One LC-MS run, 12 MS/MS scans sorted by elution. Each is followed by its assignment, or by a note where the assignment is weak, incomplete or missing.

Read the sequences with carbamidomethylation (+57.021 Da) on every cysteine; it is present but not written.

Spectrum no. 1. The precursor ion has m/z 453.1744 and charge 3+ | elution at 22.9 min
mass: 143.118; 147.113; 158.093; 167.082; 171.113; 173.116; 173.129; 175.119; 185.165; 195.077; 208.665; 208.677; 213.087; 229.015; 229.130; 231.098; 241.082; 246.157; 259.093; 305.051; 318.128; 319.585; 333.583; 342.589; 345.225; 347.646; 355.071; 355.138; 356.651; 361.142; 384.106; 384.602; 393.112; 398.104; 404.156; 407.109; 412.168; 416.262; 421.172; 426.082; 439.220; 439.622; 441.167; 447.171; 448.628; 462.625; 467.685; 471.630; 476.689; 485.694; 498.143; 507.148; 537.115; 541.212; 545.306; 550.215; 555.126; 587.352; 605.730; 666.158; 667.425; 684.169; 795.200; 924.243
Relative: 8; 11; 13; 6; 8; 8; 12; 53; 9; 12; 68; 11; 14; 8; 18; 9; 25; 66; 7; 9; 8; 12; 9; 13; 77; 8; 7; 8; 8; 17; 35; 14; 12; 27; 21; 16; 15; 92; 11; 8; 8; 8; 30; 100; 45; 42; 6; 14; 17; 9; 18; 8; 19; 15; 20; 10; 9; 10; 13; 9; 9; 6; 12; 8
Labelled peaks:
175.119	y1 +R
246.157	y2 +A
345.225	y3 +V
173.116	y3++
416.262	y4 +A
545.306	y5 +E
421.172	y7++ +E(+37.95)E
485.694	y8++ +E
550.215	y9++ +E
259.093	b2 +EE
684.169	b5 +EEE(+37.95)
158.093	y1-NH3
229.130	y2-NH3
412.168	y7-H2O++
476.689	y8-H2O++
541.212	y9-H2O++
605.730	y10-H2O++
241.082	b2-H2O
666.158	b5-H2O
795.200	b6-H2O
924.243	b7-H2O
231.098	a2
447.171	prec-H2O+++
143.118	int(AV-CO)
171.113	int(AV)
426.082	int(EEE(+37.95))
555.126	int(EEEE(+37.95))
Leading candidate: EEEEEEEAVAR, carrying a calcium ion in place of two protons (+37.947 Da) at an undetermined site (90%)
Taxon: Mus musculus

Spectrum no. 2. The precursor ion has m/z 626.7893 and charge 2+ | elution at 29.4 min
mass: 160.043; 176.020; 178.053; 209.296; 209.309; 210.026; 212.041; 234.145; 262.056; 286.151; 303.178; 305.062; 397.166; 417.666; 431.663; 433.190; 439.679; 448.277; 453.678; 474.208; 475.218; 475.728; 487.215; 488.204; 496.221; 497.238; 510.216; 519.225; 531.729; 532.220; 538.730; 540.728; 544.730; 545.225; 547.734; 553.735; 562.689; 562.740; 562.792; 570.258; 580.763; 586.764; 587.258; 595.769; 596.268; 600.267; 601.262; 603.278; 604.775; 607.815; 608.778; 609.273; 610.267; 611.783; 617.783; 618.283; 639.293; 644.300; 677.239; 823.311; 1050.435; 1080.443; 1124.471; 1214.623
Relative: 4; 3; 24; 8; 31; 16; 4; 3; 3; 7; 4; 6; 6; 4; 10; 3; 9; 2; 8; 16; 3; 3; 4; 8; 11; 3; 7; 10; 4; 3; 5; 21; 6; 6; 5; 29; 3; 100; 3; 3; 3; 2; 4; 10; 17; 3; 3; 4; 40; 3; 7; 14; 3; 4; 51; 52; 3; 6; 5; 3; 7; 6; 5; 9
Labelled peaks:
234.145	y2 +SK
448.277	y4 +TL
497.238	y8++
397.166	b3 +MQH
677.239	b5 +LE(+37.95)
453.678	b7++ +QT
510.216	b8++ +L
553.735	b9++ +S
544.730	b9-H2O++
545.225	b9-NH3++
617.783	prec-H2O++
618.283	prec-H2O++ M+1
Leading candidate: MQHLEQTLSK with a calcium ion in place of two protons (+37.947 Da); the site is not settled (35%)

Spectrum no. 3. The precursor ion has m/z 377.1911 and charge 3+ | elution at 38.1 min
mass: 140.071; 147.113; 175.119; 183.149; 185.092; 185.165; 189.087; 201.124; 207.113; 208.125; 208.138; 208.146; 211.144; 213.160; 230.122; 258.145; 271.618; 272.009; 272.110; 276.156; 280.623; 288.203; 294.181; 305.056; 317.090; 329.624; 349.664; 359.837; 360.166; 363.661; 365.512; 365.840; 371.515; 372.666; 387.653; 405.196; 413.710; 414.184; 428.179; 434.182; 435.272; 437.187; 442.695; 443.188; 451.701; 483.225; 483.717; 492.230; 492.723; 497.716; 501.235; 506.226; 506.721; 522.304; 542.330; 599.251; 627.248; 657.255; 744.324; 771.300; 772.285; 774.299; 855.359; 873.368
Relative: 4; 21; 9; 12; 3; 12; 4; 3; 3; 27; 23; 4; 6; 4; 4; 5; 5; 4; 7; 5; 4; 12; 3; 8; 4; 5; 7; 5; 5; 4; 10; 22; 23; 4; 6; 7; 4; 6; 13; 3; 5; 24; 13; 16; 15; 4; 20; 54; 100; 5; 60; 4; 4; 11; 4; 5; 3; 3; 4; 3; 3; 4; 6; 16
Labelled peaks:
147.113	y1 +K
276.156	y2 +E
451.701	y7++
501.235	y8++ +V
492.230	b8++
258.145	y2-H2O
657.255	y5-H2O
329.624	y5-NH3++
771.300	y6-H2O
772.285	y6-NH3
442.695	y7-H2O++
443.188	y7-NH3++
492.723	y8-NH3++
211.144	b2-NH3
483.225	b8-H2O++
483.717	b8-NH3++
371.515	prec-NH3+++
185.165	int(VI-CO)
213.160	int(VI)
Leading candidate: KVINDFVEK and a calcium ion in place of two protons (+37.947 Da), position not fixed by the fragments (80%)

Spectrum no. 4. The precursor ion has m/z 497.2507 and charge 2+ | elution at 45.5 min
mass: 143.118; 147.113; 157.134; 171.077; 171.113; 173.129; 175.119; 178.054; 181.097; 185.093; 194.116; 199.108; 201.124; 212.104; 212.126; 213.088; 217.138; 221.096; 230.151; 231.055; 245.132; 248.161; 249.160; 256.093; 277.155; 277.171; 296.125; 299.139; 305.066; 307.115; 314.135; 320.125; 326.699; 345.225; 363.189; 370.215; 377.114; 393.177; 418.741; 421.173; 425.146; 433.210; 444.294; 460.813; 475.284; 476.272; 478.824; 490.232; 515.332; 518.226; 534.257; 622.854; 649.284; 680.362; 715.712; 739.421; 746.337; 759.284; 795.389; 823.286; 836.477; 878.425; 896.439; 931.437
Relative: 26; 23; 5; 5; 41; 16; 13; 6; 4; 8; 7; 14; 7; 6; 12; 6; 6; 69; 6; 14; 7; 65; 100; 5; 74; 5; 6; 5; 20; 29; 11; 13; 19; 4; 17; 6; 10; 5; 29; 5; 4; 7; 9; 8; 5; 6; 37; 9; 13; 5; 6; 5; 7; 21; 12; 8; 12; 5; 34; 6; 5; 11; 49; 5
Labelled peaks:
147.113	y1 +K
248.161	y2 +T
363.189	y3 +D
476.272	y4 +L
680.362	y6 +GF
795.389	y7 +D
896.439	y8 +T
199.108	b2 +PT
314.135	b3 +D
518.226	b5 +GF
746.337	b7 +LD
230.151	y2-H2O
878.425	y8-H2O
181.097	b2-H2O
296.125	b3-H2O
171.113	a2
490.232	a5
320.125	int(DGF)
421.173	int(TDGF)
433.210	int(DGFL)
Leading candidate: PTDGFLDTK (99%)
Precursor error: +5.4 ppm
Taxon: Mus musculus
Order not fixed by the main ion series: G4-F5

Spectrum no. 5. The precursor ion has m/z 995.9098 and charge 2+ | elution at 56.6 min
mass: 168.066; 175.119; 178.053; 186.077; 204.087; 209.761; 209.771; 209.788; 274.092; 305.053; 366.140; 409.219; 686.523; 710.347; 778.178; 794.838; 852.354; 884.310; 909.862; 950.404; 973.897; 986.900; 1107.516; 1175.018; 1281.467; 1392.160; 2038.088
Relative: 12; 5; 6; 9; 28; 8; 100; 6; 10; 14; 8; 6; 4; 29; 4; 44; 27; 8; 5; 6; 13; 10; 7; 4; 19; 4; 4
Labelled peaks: no ion series assigned
Leading candidate: unidentified

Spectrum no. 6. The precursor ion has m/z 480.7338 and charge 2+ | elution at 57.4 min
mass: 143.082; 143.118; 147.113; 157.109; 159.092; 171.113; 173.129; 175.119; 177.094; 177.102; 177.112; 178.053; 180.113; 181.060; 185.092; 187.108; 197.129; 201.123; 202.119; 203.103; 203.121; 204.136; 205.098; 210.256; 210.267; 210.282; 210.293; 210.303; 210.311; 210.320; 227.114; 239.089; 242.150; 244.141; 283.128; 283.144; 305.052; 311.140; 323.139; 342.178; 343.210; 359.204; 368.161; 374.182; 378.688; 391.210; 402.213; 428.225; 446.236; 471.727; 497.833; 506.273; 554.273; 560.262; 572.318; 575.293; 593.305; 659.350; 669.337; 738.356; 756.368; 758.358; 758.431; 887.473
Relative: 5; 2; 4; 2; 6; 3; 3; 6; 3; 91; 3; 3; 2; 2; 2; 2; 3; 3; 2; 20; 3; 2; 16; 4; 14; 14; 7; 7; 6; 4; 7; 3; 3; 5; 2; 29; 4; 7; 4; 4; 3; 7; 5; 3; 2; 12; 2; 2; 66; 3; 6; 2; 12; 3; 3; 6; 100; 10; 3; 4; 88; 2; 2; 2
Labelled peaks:
203.103	y2 +PS
359.204	y3 +R
446.236	y4 +S
593.305	y5 +F
756.368	y6 +Y
378.688	y6++
205.098	b2 +GF
368.161	b3 +Y
758.358	b6 +FSR
185.092	y2-H2O
342.178	y3-NH3
428.225	y4-H2O
575.293	y5-H2O
738.356	y6-H2O
177.102	a2
471.727	prec-H2O++
244.141	int(SR)
283.144	int(FY-CO)
311.140	int(FY)
391.210	int(FSR)
554.273	int(YFSR)
Leading candidate: GFYFSRPS (99%)
Precursor error: +3.0 ppm
Taxon: Mus musculus
Termini: one end was not made by the enzyme
Order not fixed by the main ion series: G1-F2, P7-S8

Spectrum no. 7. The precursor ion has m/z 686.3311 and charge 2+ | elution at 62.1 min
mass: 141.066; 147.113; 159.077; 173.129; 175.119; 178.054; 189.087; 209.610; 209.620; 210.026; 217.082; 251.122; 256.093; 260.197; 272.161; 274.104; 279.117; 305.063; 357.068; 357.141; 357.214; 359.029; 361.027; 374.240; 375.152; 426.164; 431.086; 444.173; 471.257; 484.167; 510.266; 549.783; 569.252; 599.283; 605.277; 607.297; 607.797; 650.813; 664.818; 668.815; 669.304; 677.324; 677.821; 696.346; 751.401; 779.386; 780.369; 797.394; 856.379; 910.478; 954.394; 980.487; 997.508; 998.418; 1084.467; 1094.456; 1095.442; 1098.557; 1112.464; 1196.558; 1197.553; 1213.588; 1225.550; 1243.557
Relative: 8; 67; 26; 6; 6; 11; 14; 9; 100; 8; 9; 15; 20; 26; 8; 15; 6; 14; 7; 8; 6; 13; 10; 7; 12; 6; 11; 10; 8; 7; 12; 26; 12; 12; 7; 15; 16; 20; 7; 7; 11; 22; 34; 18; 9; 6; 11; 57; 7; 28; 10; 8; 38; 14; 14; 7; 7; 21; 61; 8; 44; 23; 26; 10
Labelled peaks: no ion series assigned
Leading candidate: no peptide assigned

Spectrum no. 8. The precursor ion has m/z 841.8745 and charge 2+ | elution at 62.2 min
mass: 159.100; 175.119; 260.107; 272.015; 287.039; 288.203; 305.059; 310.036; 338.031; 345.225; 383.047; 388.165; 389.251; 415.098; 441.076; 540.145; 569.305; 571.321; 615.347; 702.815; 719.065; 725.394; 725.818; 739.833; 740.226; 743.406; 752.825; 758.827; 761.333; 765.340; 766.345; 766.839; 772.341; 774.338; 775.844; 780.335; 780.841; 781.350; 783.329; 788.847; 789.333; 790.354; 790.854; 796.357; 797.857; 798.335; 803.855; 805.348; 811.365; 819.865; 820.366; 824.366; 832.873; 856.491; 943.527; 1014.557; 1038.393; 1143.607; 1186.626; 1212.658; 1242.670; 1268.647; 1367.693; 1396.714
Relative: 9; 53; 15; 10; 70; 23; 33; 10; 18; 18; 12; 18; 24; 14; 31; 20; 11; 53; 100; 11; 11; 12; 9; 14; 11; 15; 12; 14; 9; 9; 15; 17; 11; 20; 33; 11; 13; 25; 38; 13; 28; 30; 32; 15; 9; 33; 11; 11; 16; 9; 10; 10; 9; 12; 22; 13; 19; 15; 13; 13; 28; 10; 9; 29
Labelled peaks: no ion series assigned
Leading candidate: no peptide assigned

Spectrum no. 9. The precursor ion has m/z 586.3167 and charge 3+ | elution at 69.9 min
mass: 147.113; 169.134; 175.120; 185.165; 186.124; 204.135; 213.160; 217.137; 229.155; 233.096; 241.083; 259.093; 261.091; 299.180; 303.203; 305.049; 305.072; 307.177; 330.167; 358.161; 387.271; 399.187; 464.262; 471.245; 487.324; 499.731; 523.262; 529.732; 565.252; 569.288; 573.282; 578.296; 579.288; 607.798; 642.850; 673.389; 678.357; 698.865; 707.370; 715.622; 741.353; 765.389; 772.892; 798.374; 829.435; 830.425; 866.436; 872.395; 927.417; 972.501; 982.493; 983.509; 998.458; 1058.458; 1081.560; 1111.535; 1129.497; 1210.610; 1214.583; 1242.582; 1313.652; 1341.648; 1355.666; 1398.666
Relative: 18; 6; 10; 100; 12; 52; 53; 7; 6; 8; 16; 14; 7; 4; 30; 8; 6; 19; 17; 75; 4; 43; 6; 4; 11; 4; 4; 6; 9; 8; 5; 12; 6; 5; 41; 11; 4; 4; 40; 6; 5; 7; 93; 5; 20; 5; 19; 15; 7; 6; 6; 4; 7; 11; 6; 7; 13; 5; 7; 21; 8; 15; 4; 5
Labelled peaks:
147.113	y1 +K
204.135	y2 +G
303.203	y3 +V
487.324	y5 +AL
673.389	y7 +AD
972.501	y10 +PSN(+0.98)
642.850	y13++ +GVR
707.370	y14++ +E
772.892	y15++ +M
829.435	y16++ +L
213.160	b2 +VL
578.296	b11++
1341.648	b13 +DA
186.124	y2-H2O
569.288	b11-H2O++
185.165	a2
1313.652	a13
233.096	int(ME-CO)
261.091	int(ME)
Leading candidate: VLMEGVRPSN(+0.98)ADALVGK (95%)
Precursor error: +5.3 ppm
Taxon: Mus musculus
Order not fixed by the main ion series: G5-R7, P8-N10

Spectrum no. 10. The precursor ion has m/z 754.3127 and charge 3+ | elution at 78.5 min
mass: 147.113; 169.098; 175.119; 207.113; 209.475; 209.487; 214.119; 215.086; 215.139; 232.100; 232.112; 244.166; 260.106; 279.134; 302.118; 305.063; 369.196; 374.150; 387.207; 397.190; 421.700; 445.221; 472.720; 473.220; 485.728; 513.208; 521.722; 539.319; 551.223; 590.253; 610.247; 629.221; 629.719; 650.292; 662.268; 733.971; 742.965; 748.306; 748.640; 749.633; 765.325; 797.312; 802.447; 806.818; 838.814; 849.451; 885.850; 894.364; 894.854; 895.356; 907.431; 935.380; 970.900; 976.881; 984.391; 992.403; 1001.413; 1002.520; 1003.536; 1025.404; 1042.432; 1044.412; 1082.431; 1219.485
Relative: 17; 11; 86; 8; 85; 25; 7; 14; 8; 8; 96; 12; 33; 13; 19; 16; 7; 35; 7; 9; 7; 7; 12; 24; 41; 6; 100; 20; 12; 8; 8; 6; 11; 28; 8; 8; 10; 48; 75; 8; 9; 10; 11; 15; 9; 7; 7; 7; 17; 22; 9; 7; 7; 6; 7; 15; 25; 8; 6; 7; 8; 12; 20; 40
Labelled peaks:
175.119	y1 +R
551.223	y4 +TCD
650.292	y5 +V
765.325	y6 +D
894.364	y7 +E
1025.404	y8 +M
513.208	y8++
1082.431	y9 +G
1219.485	y10 +H
610.247	y10++
894.854	y15++
1001.413	y17++ +NV
260.106	b2 +CV
374.150	b3 +N
473.220	b4 +V
1042.432	b9
590.253	b10++ +H
885.850	y15-H2O++
935.380	y16-H2O++
992.403	y17-H2O++
797.312	b14-H2O++
232.112	a2
445.221	a4
748.306	prec-H2O+++
748.640	prec-NH3+++
214.119	int(VN)
895.356	y15++ M+1
Leading candidate: CVNVIFVGDHGMEDVTCDR + a potassium ion in place of a proton (+37.956 Da) (site open) (90%)
Taxon: Mus musculus

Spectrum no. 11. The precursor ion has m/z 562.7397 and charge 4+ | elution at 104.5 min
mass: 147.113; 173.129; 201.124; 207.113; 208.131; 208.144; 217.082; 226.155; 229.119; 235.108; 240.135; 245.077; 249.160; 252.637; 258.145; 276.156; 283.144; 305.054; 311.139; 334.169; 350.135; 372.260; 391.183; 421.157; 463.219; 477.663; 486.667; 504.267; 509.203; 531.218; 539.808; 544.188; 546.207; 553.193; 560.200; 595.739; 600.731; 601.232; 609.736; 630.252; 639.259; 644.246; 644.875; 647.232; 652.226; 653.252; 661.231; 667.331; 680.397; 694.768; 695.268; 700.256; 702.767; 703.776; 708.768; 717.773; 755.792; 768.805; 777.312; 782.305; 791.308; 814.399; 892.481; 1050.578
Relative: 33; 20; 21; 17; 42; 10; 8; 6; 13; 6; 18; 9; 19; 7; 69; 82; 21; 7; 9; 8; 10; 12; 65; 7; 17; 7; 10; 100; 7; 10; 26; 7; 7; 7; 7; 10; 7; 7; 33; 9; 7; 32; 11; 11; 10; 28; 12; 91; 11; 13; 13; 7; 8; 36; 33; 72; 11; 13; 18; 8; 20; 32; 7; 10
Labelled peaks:
147.113	y1 +K
276.156	y2 +E
391.183	y3 +D
504.267	y4 +L
252.637	y4++
667.331	y5 +Y
334.169	y5++
814.399	y6 +F
201.124	b2 +IS
463.219	b4 +FD
258.145	y2-H2O
173.129	a2
207.113	int(SF-CO)
217.082	int(ES)
229.119	int(LD)
235.108	int(SF)
245.077	int(DE)
283.144	int(FY-CO)
311.139	int(FY)
350.135	int(SFD)
Leading candidate: ISFDPQDTFESEFYLDEK plus a calcium ion in place of two protons (+37.947 Da), site not determined (40%)

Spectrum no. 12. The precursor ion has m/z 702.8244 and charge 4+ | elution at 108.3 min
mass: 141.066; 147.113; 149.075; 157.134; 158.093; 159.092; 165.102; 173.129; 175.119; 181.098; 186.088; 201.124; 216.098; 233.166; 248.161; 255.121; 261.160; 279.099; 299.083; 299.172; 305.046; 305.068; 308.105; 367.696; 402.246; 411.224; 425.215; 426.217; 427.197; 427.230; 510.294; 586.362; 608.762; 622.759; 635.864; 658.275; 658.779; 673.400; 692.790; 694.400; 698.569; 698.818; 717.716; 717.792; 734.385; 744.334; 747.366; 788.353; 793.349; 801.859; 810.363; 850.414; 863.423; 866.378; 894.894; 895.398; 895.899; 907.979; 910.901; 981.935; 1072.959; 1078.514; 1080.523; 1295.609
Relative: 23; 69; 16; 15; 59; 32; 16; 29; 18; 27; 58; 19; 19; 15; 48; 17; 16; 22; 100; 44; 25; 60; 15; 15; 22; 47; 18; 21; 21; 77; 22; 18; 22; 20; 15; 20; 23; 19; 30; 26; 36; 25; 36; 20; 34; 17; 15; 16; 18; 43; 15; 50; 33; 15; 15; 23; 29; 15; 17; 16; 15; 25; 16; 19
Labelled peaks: no ion series assigned
Leading candidate: unknown

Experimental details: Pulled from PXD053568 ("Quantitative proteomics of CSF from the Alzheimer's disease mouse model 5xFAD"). Taxonomy: Mus musculus. The sample: material: cerebrospinal fluid. Peptides were generated by digestion with trypsin. Recorded with HCD fragmentation (instrument: Q Exactive HF).